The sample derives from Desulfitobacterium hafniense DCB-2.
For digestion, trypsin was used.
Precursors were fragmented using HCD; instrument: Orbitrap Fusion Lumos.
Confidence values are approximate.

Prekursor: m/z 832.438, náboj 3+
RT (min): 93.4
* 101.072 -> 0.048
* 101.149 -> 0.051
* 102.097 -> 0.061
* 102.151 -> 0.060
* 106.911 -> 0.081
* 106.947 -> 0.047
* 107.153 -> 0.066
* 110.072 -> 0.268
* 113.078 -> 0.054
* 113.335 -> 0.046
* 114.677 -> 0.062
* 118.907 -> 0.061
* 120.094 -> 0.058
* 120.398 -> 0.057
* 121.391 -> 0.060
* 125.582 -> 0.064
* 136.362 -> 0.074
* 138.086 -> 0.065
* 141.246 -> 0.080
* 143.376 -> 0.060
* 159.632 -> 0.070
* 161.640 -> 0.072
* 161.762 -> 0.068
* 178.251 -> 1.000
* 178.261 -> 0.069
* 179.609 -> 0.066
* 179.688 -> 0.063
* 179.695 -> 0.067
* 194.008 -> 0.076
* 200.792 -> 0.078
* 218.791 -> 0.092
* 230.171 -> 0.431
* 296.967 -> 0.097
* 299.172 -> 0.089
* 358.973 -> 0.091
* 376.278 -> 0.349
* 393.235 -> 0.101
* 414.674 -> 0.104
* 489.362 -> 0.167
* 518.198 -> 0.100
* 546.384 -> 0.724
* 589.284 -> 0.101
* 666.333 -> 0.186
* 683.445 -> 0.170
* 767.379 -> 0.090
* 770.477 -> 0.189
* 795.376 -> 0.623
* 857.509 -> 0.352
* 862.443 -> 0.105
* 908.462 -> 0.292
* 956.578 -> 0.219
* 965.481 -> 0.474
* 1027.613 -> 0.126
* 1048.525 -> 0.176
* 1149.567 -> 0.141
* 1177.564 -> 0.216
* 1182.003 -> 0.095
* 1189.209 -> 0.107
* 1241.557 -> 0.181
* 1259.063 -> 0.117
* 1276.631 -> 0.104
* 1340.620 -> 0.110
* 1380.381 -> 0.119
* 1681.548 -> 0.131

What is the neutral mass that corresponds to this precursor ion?
2494.292 Da, calculated as (m/z − 1.00728) × 3.

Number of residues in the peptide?
19 residues in total.

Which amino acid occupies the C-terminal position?
Lysine (K)

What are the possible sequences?
- [+229.1629]-SYGEELGM[+15.9949]EVQAVSSHGLK[+229.1629], high

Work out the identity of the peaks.
y1 376.278 | y2 489.362 | y3 546.384 | y4 683.445 | y5 770.477 | y6 857.509 | y7 956.578 | y8 1027.613 | b4 666.333 | b5 795.376 | b6 908.462 | b7 965.481 | b9 1241.557 | b10 1340.620 | b8-CH4SO 1048.525 | b9-CH4SO 1177.564 | b10-CH4SO 1276.631 | a5 767.379 | internal VQA 299.172 | immonium Q 101.072 | immonium H 110.072 | cleaved tag 230.171